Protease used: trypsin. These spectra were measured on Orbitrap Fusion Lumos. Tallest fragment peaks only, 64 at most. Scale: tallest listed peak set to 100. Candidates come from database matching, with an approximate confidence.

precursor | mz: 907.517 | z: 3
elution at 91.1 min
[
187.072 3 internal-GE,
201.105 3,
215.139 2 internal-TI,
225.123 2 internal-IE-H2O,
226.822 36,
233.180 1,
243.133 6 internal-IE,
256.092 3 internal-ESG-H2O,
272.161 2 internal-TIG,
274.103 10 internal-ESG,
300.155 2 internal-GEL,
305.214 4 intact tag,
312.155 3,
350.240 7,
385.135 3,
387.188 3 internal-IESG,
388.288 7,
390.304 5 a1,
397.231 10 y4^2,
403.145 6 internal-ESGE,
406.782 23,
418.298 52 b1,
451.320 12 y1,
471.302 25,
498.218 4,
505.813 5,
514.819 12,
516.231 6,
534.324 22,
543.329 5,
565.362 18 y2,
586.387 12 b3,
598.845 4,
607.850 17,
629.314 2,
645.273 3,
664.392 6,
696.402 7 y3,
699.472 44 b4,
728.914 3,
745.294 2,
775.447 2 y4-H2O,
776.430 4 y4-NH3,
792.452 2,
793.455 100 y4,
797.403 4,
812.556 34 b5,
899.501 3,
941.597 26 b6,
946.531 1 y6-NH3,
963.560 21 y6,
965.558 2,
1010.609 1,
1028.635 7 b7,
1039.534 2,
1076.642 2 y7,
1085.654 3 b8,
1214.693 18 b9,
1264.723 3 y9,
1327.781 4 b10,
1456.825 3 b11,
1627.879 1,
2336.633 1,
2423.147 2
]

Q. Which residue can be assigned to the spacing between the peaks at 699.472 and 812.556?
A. The gap amounts to 113.084; the matching residue is leucine or isoleucine (L/I) at residue mass 113.084.

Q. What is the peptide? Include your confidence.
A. (+304.21)-IPALIESGELESTIGLPMNK(+304.21) (99%)

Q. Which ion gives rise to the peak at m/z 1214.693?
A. For m/z 1214.693, the assignment is b9: the first 9 residues (IPALIESGE), charge 1+.

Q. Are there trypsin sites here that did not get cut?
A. Count: 0.

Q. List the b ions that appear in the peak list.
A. b1, b3, b4, b5, b6, b7, b8, b9, b10 and b11.